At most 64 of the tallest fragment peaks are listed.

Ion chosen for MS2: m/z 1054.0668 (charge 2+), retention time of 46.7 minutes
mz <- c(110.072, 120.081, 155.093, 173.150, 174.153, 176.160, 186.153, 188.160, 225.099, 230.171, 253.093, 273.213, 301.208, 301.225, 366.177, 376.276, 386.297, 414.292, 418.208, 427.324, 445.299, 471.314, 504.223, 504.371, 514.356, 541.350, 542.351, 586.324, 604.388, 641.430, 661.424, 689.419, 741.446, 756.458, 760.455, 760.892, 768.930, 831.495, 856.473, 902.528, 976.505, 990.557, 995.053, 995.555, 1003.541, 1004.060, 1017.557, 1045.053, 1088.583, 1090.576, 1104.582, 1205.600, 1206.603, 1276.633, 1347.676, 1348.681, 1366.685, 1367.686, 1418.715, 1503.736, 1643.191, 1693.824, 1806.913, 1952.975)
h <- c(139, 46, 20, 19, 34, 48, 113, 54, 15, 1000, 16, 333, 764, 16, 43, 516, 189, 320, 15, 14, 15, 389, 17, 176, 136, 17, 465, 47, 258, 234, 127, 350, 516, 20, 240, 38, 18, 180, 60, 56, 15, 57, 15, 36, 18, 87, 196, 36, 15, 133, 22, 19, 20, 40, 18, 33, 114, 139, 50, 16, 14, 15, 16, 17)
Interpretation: (tmt)-AIGAFAAADSFDHK(succ)K(tmt)
Certainty: good
Alternative assignments: n/a
Modified residues: a TMT 6/10/11-plex tag on the N-terminus, succinylation on K14 and a TMT 6/10/11-plex tag on K15; Formula: C90[13C]8H149N21[15N]2O28; Precursor error: +1.8 ppm; Share of listed intensity explained: 86%; Observed mass: 2106.119 Da
Peak labels: 110.072: immonium H, 120.081: immonium F, 225.099: DH-CO internal, 230.171: cleaved tag, 253.093: DH internal, 273.213: a1, 301.208: b1, 366.177: HK(succ) internal, 376.276: y1, 386.297: a2, 414.292: b2, 471.314: b3, 514.356: a4, 542.351: b4, 604.388: y2, 661.424: a5, 689.419: b5, 741.446: y3, 760.455: b6, 831.495: b7, 856.473: y4, 902.528: b8, 1003.541: y5, 1017.557: b9, 1045.053: parent-H2O^2, 1090.576: y6, 1104.582: b10, 1205.600: y7, 1206.603: y7 13C, 1276.633: y8, 1347.676: y9, 1348.681: b12-H2O, 1366.685: b12, 1367.686: b12 13C, 1418.715: y10, 1503.736: b13, 1806.913: y14

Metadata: Sample origin: Mus musculus. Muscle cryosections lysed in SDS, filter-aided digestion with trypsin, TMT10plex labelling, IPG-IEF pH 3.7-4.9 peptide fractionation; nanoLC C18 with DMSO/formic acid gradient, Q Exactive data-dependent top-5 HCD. Sample conditions: strain: C57BL/6 background; material: tibialis anterior muscle; health: mixed: healthy and Duchenne muscular dystrophy models; time: 16 weeks of age; multiplexed genotypes: wild type, mdx, mdx52 (3 mice each); fraction: IEF fraction 56. Enzymatic digestion was performed using trypsin. The spectra come from Q Exactive, and fragmentation was by HCD.